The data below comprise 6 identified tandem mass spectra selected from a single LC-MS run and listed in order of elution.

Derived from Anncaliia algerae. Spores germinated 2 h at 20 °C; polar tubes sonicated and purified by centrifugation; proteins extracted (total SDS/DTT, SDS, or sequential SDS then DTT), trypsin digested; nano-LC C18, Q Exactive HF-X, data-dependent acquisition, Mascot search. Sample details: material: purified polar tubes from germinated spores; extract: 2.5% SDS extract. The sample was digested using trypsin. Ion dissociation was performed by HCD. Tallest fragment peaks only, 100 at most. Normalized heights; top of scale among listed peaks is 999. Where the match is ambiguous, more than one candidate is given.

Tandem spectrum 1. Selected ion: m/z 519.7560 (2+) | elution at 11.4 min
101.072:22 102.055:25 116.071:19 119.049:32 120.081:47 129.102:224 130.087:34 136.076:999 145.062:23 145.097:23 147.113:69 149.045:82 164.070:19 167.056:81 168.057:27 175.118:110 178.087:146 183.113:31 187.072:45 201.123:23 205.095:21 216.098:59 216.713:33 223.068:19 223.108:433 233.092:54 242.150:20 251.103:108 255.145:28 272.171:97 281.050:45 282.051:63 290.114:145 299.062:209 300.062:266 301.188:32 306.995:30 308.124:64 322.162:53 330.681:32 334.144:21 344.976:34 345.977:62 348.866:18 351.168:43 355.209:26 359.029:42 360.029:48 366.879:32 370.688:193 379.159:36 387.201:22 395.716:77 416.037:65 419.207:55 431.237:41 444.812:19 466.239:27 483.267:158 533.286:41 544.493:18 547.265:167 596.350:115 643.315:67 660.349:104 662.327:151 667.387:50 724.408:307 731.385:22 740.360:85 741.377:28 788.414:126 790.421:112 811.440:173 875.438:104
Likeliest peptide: YSGAIQM(+15.99)PR (prob. 0.99)
Bonds covered: 8 of 8
Taxon: Anncaliia algerae
Fragment assignments:
101.072: immonium Q
136.076: immonium Y
145.062: SG internal
175.118: y1
216.098: SGA internal
223.108: a2
233.092: b2-H2O
242.150: IQ internal
251.103: b2
255.145: y2-NH3
272.171: y2
290.114: b3-H2O
308.124: b3
322.162: y5-NH3^2
330.681: y5^2
351.168: a4
355.209: y3-CH4SO
379.159: b4
419.207: y3
483.267: y4-CH4SO
547.265: y4
596.350: y5-CH4SO
660.349: y5
667.387: y6-CH4SO
724.408: y7-CH4SO
731.385: y6
788.414: y7
811.440: y8-CH4SO
875.438: y8

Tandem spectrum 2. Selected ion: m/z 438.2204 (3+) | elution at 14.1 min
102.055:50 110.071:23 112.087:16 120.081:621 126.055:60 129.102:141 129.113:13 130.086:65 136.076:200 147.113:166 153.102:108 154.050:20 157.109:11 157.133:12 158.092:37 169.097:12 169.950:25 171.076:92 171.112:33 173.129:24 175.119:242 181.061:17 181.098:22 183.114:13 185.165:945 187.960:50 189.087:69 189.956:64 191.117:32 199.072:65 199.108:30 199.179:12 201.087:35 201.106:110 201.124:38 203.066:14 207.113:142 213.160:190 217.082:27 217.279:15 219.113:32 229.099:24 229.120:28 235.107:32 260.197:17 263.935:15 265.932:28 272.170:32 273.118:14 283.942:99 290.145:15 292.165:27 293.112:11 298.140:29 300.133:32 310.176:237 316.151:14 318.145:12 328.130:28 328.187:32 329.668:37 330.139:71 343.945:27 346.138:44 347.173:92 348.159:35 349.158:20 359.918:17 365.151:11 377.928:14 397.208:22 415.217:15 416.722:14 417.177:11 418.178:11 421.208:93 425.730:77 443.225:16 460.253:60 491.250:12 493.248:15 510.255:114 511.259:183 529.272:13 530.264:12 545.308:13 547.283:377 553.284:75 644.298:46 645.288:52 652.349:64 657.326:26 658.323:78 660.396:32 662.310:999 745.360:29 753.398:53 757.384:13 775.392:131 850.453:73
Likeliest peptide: YAPMPTVGSHPR (prob. 0.90)
Bonds covered: 8 of 11
Taxon: Anncaliia algerae
Fragment assignments:
110.071: immonium H
112.087: immonium R-NH3
129.113: immonium R
136.076: immonium Y
157.109: y1-H2O
158.092: y1-NH3
175.119: y1
207.113: a2
235.107: b2
272.170: y2
416.722: y8-H2O^2
425.730: y8^2
491.250: y9^2
553.284: y5
652.349: y6
753.398: y7
850.453: y8

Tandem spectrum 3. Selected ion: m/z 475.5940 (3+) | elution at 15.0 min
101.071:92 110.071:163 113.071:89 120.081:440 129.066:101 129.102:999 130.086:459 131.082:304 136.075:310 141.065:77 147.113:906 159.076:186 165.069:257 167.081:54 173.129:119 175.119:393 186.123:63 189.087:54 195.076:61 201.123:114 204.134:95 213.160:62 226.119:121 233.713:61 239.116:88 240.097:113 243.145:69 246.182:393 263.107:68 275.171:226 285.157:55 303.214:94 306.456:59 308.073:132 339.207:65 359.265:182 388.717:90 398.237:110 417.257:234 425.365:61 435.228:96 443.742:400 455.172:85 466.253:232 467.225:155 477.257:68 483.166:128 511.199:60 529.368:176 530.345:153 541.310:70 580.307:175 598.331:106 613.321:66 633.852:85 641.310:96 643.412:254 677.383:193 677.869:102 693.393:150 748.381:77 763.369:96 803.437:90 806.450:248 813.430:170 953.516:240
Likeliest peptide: ASANKFEFINKR (prob. 0.99)
Bonds covered: 10 of 11
Taxon: Anncaliia algerae
Fragment assignments:
120.081: immonium F
131.082: a2
141.065: b2-H2O
159.076: b2
175.119: y1
303.214: y2
339.207: y5^2
417.257: y3
477.257: y7^2
530.345: y4
541.310: y8^2
598.331: y9^2
633.852: y10^2
806.450: y6
953.516: y7

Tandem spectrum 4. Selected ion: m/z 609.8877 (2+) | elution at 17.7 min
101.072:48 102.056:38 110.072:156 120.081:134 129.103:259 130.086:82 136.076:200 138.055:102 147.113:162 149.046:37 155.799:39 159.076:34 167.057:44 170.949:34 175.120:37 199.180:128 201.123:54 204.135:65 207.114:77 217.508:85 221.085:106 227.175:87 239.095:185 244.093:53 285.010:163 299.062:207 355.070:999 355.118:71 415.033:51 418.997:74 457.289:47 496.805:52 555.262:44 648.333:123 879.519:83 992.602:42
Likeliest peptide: LIIATHLGRPK (prob. 0.90)
Bonds covered: 4 of 10
Taxon: Anncaliia algerae
Fragment assignments:
110.072: immonium H
129.103: y1-H2O
130.086: y1-NH3
147.113: y1
199.180: a2
227.175: b2
457.289: y4
496.805: y9^2
879.519: y8
992.602: y9

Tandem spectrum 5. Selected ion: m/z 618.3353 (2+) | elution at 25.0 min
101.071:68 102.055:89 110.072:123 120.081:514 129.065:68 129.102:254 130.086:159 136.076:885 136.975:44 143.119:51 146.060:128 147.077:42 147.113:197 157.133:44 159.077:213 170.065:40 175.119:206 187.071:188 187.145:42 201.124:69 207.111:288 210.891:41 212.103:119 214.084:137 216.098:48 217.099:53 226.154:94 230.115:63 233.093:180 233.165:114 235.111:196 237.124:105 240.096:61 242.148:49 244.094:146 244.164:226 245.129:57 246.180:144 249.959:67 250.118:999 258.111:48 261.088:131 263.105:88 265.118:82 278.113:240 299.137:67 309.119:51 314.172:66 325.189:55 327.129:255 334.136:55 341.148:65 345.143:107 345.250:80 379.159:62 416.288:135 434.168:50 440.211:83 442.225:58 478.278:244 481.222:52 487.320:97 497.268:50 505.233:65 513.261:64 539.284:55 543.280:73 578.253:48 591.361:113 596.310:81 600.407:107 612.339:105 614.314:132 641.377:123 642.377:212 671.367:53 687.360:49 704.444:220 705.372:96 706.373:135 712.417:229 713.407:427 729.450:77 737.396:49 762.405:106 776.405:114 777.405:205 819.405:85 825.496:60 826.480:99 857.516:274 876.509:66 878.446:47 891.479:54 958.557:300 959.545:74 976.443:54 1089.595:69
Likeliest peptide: NYTGAELAAVVK (prob. 0.99)
Bonds covered: 9 of 11
Taxon: Anncaliia algerae
Fragment assignments:
102.055: immonium E
129.102: y1-H2O
130.086: y1-NH3
136.076: immonium Y
147.113: y1
212.103: TGA-H2O internal
230.115: TGA internal
242.148: AAV internal
246.180: y2
250.118: a2
261.088: b2-NH3
278.113: b2
314.172: AEL internal
345.250: y3
379.159: b3
416.288: y4
487.320: y5
600.407: y6
712.417: y7-NH3
729.450: y7
857.516: y9
958.557: y10

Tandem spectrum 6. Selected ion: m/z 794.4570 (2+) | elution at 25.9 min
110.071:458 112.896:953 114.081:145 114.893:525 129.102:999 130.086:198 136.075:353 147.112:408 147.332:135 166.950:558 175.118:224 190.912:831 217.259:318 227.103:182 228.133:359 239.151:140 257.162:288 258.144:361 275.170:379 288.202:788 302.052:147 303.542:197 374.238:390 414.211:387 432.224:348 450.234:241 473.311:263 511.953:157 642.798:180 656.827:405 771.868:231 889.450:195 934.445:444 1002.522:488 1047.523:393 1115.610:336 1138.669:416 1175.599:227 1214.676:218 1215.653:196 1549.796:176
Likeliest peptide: KGYTPEVNLIVVQK (prob. 0.99)
Bonds covered: 7 of 13
Fragment assignments:
129.102: y1-H2O
130.086: y1-NH3
136.075: immonium Y
147.112: y1
257.162: y2-H2O
258.144: y2-NH3
275.170: y2
374.238: y3
432.224: b4-H2O
450.234: b4
473.311: y4
889.450: b8
1002.522: b9
1115.610: b10
1138.669: y10
1214.676: b11